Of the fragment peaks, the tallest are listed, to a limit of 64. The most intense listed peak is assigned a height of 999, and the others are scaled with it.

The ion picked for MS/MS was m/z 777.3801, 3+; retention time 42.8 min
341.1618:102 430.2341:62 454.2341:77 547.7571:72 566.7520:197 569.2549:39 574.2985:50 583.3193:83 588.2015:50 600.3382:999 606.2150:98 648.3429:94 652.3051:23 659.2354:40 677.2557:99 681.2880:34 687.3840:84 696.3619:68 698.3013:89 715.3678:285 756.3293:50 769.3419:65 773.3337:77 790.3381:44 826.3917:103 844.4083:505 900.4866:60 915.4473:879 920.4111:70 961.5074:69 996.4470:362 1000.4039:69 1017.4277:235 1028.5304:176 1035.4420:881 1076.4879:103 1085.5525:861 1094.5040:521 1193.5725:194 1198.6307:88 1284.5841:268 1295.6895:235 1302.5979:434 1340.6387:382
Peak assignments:
* 600.34 = y5
* 1035.44 = b11
* 915.45 = y8
* 1085.55 = y10
* 844.41 = y7
* 1302.60 = b14
* 715.37 = y6
* 1284.58 = b14-18
* 1017.43 = b11-18
* 1295.69 = y12
* 1028.53 = y9
* 826.39 = y7-18
* 648.34 = y12^2+
* 1198.63 = y11
* 583.32 = y5-17
* 773.33 = b9
* 454.23 = int(PENL)
* 920.41 = b10
* 430.23 = b5
* 756.33 = b9-17
Candidate: TGSLAGDNGFDPLGLAEDPENLK (secure)
Modified residues: none | Chemical formula: C100H156N26O38 | Monoisotopic mass: 2329.1074 Da | Mass error: +4.8 ppm | Share of listed intensity explained: 69% | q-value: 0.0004 | Protein match: Chlorophyll a-b binding protein 4, chloroplastic (LHCA4, P27521) | Protein's organism: Arabidopsis thaliana | Precursor neutral mass: 2329.118 Da | Specificity: one end was not made by the enzyme | Residues whose order the peaks leave open: T1-A5, G6-G9, P19-K23

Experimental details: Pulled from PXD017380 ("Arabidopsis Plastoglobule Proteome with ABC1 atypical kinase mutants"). The sample was obtained from Arabidopsis thaliana. Sample conditions: strain: Col-0; time: 2.5 weeks growth; medium: soil, 16 hour photoperiod. Protease used: trypsin. MS used: Q Exactive.